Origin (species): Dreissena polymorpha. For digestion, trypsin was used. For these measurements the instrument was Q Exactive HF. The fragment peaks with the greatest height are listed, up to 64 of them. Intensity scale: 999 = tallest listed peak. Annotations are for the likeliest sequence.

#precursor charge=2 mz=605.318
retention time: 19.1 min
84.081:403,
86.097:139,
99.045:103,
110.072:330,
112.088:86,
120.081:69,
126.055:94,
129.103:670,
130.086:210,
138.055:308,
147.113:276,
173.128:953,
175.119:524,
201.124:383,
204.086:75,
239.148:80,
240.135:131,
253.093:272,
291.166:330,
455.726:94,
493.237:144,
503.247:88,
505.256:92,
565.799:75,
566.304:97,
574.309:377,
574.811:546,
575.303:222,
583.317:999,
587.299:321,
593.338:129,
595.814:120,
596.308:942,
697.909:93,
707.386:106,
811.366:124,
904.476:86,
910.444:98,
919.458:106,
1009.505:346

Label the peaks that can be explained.
y1	147.113
y3	291.166
y5	503.247
y7	811.366
y8	910.444
y8(2+)	455.726
y9	1009.505
y9(2+)	505.256
b2	201.124
b5	593.338
b6	707.386
b8	919.458
y1-H2O	129.103
y1-NH3	130.086
a2	173.128
precursor-H2O(2+)	596.308
immonium K-NH3	84.081
immonium L/I	86.097
immonium H	110.072

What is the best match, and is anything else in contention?
SIVVH(+57.02)NPDGSK
Probability correct: 0.90
Alternative assignments: none found